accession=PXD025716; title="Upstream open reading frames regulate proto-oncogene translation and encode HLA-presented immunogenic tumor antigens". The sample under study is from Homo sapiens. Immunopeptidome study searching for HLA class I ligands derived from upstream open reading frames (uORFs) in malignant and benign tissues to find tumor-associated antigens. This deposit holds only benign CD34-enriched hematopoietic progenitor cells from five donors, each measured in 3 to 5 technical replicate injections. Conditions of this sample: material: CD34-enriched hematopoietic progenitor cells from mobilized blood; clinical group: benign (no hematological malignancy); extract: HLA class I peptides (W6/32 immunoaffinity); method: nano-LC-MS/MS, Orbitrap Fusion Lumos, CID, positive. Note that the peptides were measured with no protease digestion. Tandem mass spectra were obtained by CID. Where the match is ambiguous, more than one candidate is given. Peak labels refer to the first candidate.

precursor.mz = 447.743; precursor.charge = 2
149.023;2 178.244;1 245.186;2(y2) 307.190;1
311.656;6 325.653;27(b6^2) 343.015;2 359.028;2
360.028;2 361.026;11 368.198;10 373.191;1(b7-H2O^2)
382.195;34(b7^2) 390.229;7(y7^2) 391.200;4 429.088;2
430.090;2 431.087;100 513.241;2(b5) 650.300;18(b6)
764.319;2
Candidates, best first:
- DRSPGHIL | almost certain, 99%
PTMs: none | Chemical formula: C38H63N13O12 | Calculated mass: 893.4719 Da | Matched intensity: 38% | Bond coverage: 4 of 7 | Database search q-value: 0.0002 | Protein match: 60S ribosomal export protein NMD3 (NMD3, Q96D46) | Organism: Homo sapiens | Stretches of unproven order: R2-G5